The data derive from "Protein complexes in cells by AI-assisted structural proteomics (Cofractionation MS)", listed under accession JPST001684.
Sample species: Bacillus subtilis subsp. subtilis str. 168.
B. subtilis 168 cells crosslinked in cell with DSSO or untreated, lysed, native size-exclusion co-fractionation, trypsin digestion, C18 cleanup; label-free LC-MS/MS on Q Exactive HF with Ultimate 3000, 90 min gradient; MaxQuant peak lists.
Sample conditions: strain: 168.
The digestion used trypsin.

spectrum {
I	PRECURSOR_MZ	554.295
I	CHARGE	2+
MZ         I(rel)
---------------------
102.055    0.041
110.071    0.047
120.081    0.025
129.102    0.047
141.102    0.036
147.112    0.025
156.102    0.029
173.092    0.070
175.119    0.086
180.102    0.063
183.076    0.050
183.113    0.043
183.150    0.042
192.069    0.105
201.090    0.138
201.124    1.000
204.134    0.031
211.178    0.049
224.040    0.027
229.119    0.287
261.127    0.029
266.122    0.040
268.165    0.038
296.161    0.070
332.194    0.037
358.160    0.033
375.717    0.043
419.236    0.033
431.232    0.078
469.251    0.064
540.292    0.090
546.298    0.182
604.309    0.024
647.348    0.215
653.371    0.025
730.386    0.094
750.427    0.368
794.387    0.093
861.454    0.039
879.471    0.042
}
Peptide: DIEPIAHQGK - high
Theoretical neutral mass: 1106.5720 Da; Bonds covered: 8 of 9; Protein: Probable glycine dehydrogenase (decarboxylating) subunit 1 (gcvPA, P54376); Protein positions: 225-234; Taxon: Bacillus subtilis; Measured neutral mass: 1106.575 Da
Annotation: 147.112 y1+, 204.134 y2+, 332.194 y3+, 469.251 y4+, 540.292 y5+, 653.371 y6+, 750.427 y7+, 375.717 y7++, 879.471 y8+, 229.119 b2+, 358.160 b3+, 129.102 y1-H2O+, 861.454 y8-H2O+, 431.232 y8-H2O++, 201.124 a2+, 102.055 immonium E, 110.071 immonium H